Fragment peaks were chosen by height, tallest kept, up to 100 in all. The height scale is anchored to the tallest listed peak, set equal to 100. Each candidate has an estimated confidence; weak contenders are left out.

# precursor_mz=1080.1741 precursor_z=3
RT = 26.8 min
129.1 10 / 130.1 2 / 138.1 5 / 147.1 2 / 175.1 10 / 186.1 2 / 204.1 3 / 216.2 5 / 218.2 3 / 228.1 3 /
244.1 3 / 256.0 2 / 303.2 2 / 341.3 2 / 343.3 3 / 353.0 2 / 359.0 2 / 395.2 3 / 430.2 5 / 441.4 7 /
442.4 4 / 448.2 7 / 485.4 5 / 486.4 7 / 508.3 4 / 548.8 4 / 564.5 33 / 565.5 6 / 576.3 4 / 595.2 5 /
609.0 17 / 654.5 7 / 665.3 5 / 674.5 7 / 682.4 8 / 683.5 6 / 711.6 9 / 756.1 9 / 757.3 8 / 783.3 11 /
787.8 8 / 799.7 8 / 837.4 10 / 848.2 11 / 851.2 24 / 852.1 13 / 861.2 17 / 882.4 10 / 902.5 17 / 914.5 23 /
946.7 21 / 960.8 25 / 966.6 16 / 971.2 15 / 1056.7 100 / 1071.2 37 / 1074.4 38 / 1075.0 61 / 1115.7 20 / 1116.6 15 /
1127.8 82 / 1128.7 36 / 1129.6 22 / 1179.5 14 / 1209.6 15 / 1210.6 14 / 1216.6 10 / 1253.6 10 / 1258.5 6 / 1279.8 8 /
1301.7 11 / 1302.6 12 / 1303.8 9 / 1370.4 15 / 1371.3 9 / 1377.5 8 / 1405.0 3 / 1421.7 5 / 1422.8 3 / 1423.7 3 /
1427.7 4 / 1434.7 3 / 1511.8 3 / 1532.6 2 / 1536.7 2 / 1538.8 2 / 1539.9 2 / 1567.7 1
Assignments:
| m/z | ion |
|---|---|
| 1074.4 | prec-H2O+++ |
| 851.2 | b16++ |
| 946.7 | y19++ |
| 609.0 | b11++ |
| 1209.6 | y12 |
| 1179.5 | b23++ |
| 1210.6 | y12 isotope |
| 1216.6 | b11 |
| 882.4 | y8 |
| 175.1 | y1 |
| 682.4 | b6 |
| 1377.5 | y27++ |
| 674.5 | b12++ |
| 486.4 | b4 |
| 576.3 | y5-NH3 |
| 1538.8 | y15 |
| 1539.9 | y15 isotope |
Ranking:
* SIERPVPENGHMGPAQTEVKGAAGECAMSER (0.90)
Modifications: none | Formula: C132H216N42O47S3 | Explained intensity: 20% | Source protein: BTB/POZ domain-containing protein KCTD3 (Kctd3, Q8BFX3) | Protein's organism: Mus musculus | Neutral mass: 3237.500 Da | Stretches of unproven order: S1-R4, P5-V6, P7-H11, G13-Q16, T17-V19, K20-A23, G24-E30

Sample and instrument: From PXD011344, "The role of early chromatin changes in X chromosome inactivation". Sample species: Mus musculus. The study examines the order of chromatin and transcription changes during X chromosome loss of activity, induced by doxycycline-driven Xist expression in female mouse embryonic stem cells. To find HDAC3 interaction partners, anti-FLAG immunoprecipitations from endogenously 3xFLAG-tagged HDAC3 cells were compared with untagged parental cells by label-free mass spectrometry, in five replicates each. Sample conditions: strain: TX1072 female embryonic stem cell line or derived clone; material: embryonic stem cell nuclear extract; extract: anti-FLAG immunoprecipitation, on-bead digest. The proteins underwent trypsin digestion. Which instrument and fragmentation? Orbitrap Fusion and HCD. MS2 resolution: low (0.5 m/z tolerance).